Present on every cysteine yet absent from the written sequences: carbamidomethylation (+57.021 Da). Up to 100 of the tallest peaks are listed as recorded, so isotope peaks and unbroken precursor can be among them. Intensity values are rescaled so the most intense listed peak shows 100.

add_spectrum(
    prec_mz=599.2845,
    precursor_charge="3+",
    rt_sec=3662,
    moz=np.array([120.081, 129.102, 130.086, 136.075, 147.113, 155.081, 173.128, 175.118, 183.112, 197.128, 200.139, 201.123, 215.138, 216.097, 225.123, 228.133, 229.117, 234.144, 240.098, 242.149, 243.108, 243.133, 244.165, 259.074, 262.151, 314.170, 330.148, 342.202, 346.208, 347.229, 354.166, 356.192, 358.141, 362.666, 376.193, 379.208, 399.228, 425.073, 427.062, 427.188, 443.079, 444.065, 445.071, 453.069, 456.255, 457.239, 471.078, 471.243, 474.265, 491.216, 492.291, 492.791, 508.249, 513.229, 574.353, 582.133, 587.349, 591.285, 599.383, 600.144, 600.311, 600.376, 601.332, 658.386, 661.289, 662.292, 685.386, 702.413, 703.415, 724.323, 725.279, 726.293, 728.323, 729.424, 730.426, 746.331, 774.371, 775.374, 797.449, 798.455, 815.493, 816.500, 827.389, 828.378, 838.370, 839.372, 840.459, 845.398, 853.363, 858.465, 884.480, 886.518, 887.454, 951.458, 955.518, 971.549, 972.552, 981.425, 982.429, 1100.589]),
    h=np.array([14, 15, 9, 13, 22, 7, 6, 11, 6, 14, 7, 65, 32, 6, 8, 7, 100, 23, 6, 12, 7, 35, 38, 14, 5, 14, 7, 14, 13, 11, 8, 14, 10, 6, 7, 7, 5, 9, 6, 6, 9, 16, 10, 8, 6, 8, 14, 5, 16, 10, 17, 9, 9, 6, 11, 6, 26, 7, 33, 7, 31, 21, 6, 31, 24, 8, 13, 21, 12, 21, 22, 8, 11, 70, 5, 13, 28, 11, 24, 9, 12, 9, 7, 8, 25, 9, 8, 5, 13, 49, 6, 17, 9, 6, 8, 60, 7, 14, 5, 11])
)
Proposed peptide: QSVTDTNVILSM(ox)DNSR - 0.90
Modified residues: oxidation on M12; Formula: C71H122N22O30S; Monoisotopic mass: 1794.8418 Da; Backbone bonds with an ion: 9 of 15; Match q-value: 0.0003; Precursor neutral mass: 1794.832 Da; Peptide ends: one end was not made by the enzyme
Fragment annotation: 774.371 [y7-CH4SO]; 838.370 [y7]; 661.289 [y6-CH4SO]; 725.279 [y6]; 746.331 [b7]; 728.323 [b7-H2O]; 775.374 [y7-CH4SO+i]; 175.118 [y1]; 491.216 [y4]; 839.372 [y7+i]; 887.454 [y8-CH4SO]; 828.378 [b8-NH3]; 662.292 [y6-CH4SO+i]; 827.389 [b8-H2O]; 376.193 [y3]; 951.458 [y8]; 513.229 [b5-H2O]; 216.097 [b2]; 262.151 [y2]; 845.398 [b8]

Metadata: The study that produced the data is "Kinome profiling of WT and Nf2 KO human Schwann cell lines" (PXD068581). Sample: Homo sapiens. Sample conditions: strain: hTERT ipn02.3 2lambda Schwann cell line; material: cultured Schwann cells; genotype: NF2 knockout; clone: NF2 knockout clone 3; medium: DMEM with 10% fetal bovine serum; extract: multiplexed kinase inhibitor bead (MIB) enrichment. Proteolytic enzyme: trypsin. The spectra come from Q Exactive HF, and fragmentation was by HCD.